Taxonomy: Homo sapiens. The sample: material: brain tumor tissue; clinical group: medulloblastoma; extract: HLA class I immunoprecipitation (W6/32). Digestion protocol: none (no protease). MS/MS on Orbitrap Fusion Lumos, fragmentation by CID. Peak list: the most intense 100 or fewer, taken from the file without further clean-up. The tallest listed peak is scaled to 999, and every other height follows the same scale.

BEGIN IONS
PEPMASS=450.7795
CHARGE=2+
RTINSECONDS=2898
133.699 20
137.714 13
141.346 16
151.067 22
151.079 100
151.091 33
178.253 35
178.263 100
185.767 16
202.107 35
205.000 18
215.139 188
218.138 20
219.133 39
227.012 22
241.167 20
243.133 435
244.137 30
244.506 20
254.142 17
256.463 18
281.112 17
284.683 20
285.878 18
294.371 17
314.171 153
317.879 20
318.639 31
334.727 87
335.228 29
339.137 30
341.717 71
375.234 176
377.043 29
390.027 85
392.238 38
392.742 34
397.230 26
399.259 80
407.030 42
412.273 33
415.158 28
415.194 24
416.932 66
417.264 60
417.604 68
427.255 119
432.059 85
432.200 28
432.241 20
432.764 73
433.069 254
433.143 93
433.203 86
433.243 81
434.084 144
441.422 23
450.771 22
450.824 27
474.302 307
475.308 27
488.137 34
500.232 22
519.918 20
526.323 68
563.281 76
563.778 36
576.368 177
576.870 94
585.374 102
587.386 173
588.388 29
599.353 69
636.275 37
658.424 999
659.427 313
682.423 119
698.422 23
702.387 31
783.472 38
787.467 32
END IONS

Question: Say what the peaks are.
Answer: 215.139 [a2], 219.133 [y2], 243.133 [b2], 244.137 [b2 M+1], 314.171 [b3], 341.717 [b6++], 375.234 [y3], 392.238 [b7++], 392.742 [b7++ M+1], 399.259 [a4], 427.255 [b4], 474.302 [y4], 475.308 [y4 M+1], 526.323 [b5], 587.386 [y5], 588.388 [y5 M+1], 658.424 [y6], 659.427 [y6 M+1], 682.423 [b6], 783.472 [b7], 787.467 [y7]

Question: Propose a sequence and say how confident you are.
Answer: IEALVRTV
ID confidence: 99%

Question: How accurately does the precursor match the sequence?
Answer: We calculate m/z 450.7793, so the error is +0.5 ppm.